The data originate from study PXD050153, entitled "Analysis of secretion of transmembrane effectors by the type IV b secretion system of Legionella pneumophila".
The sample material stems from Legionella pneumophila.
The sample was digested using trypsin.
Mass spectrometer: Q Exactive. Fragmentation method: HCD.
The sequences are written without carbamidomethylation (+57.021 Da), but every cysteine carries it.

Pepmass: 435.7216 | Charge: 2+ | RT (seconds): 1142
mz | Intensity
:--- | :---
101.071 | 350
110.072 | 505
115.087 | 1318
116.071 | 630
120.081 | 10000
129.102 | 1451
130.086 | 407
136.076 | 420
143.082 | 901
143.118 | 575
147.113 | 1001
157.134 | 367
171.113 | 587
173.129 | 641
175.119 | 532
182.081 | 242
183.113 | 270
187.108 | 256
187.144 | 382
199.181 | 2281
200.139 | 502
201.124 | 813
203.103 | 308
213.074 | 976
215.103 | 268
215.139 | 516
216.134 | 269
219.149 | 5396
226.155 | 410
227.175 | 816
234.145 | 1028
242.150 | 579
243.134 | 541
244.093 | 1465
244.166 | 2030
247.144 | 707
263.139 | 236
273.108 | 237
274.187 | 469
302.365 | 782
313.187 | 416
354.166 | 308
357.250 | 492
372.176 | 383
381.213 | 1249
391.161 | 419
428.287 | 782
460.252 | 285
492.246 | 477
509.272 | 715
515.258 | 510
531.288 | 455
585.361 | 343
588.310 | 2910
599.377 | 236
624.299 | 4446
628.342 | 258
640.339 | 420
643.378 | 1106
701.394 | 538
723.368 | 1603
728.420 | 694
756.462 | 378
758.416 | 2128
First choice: FVDQFSK
Reliability: confident
Calculated monoisotopic mass: 869.4283 Da; Precursor mass error: +0.4 ppm; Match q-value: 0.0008
Fragment annotation: immonium Q at 101.07, immonium F at 120.08, y1-H2O at 129.10, y1-NH3 at 130.09, y1 at 147.11, internal VD-CO at 187.11, internal VD at 215.10, y2-H2O at 216.13, a2 at 219.15, y2 at 234.15, internal DQ at 244.09, b2 at 247.14, y3 at 381.21, internal DQF at 391.16, y4-NH3 at 492.25, y4 at 509.27, y5 at 624.30, y6 at 723.37